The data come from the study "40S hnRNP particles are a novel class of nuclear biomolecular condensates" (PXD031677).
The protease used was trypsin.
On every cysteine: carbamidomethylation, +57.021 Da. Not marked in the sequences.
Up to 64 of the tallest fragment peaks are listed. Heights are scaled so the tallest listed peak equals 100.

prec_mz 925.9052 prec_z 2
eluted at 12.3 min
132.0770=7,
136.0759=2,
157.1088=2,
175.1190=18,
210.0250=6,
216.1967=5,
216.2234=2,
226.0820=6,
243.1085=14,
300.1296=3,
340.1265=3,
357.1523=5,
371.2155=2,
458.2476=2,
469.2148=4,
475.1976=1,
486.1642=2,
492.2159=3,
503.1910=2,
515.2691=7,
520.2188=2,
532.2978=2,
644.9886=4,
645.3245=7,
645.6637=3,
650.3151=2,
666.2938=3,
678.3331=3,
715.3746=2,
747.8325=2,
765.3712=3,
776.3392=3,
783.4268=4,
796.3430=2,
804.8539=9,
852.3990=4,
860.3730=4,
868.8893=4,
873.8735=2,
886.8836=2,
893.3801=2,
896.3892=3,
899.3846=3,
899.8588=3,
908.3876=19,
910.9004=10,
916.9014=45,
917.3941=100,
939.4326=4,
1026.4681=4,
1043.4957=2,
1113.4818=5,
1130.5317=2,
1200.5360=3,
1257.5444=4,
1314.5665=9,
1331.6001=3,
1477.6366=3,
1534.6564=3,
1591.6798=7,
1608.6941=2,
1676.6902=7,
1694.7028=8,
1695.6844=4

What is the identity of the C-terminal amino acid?
Arginine, i.e. R.

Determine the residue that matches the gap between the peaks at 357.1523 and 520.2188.
The spacing comes out at 163.0665. That corresponds to tyrosine (Y), residue mass 163.0633.

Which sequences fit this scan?
NQGGYGGSSSSSSYGSGRR
How sure: near certain, 99%

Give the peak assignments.
imm(Y) at 136.0759; y1-H2O at 157.1088; y1 at 175.1190; b2-NH3 at 226.0820; b2 at 243.1085; b3 at 300.1296; b4-NH3 at 340.1265; b4 at 357.1523; y3-NH3 at 371.2155; y4-NH3 at 458.2476; b5-NH3 at 503.1910; y5-NH3 at 515.2691; b5 at 520.2188; y5 at 532.2978; y14++ at 666.2938; y6-NH3 at 678.3331; y15++ at 747.8325; y7-NH3 at 765.3712; y16++ at 776.3392; y17-NH3++ at 796.3430; y17++ at 804.8539; y8-NH3 at 852.3990; y18-NH3++ at 860.3730; y18++ at 868.8893; parent-H2O++ at 916.9014; parent-NH3++ at 917.3941; y9-NH3 at 939.4326; y10-NH3 at 1026.4681; y10 at 1043.4957; y11-NH3 at 1113.4818; y11 at 1130.5317; y12-NH3 at 1200.5360; y13-NH3 at 1257.5444; y14-NH3 at 1314.5665; y14 at 1331.6001; y15-NH3 at 1477.6366; y16-NH3 at 1534.6564; y17-NH3 at 1591.6798; y17 at 1608.6941; b18 at 1676.6902

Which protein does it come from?
Heterogeneous nuclear ribonucleoprotein A1 (HNRNPA1, P09651), residues 353 to 371; number of other genes with the same peptide: 1.